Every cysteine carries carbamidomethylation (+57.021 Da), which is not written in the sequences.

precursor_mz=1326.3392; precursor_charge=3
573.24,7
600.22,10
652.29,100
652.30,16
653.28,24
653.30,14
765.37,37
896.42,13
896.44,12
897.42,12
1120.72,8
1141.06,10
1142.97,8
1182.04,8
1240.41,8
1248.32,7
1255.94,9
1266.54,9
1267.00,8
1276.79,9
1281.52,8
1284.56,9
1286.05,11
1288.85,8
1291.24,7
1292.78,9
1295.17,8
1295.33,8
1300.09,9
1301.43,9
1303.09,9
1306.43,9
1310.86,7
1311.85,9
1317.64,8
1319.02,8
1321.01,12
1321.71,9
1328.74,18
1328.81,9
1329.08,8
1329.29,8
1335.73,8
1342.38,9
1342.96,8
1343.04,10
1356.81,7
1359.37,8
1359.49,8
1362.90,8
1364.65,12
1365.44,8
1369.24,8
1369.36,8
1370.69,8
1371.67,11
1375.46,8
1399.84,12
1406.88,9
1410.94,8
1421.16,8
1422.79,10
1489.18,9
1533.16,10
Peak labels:
y5	652.29
y6 +I	765.37
y7 +M	896.42
y11	1292.78
y27 2+	1362.90
b29 2+	1343.04
b30 2+ +G	1371.67
Shortlist:
- EMQSEAGAAGALHGALAAGAIATTFTASQGLLLMIPNMYK (0.60)

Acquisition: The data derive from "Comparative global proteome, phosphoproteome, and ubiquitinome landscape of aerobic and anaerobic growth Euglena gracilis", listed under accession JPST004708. Sample origin: Euglena gracilis. Recorded for this sample: strain: NIES-48; material: cells; treatment: anaerobic (sealed, dark, no shaking, 2 days); medium: nitrogen-free modified Cramer-Myers medium pH 3.5; extract: K-epsilon-GG ubiquitin remnant peptide enrichment; method: timsTOF HT, 60 min gradient, DDA. Digestion protease: trypsin. Fragment masses are of low resolution, good to about 0.5 m/z.